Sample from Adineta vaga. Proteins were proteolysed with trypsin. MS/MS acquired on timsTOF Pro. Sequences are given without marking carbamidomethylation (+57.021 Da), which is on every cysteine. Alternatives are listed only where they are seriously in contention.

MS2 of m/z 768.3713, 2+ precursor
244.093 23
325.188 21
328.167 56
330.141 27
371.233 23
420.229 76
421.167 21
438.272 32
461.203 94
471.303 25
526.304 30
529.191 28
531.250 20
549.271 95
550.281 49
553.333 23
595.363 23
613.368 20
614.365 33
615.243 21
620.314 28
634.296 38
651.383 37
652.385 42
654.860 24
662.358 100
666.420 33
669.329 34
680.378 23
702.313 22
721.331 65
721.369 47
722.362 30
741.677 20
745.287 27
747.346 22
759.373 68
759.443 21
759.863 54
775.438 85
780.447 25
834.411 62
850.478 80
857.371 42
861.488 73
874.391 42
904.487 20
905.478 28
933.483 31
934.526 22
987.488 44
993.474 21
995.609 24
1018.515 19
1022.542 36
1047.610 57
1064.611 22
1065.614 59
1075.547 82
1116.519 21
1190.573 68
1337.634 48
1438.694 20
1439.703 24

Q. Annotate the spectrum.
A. 420.23 [y3], 549.27 [y4], 662.36 [y5], 775.44 [y6], 904.49 [y7], 1018.52 [y8], 1075.55 [y9], 1190.57 [y10], 1337.63 [y11], 669.33 [y11++], 1438.69 [y12], 461.20 [b4], 874.39 [b8], 987.49 [b9], 1116.52 [b10], 531.25 [y4-H2O], 328.17 [b3-H2O], 615.24 [b6-NH3], 857.37 [b8-NH3], 759.37 [p-H2O++], 759.86 [p-NH3++], 244.09 [internal-NE], 1439.70 [y12 isotope]

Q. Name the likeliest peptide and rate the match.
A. PTFDGNELLECIK
Match confidence: 99%

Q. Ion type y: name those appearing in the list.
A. y3, y4, y5, y6, y7, y8, y9, y10, y11 and y12.

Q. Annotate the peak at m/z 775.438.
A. At m/z 775.438 the ion is y6, which denotes the last 6 residues (LLECIK), charge 1+.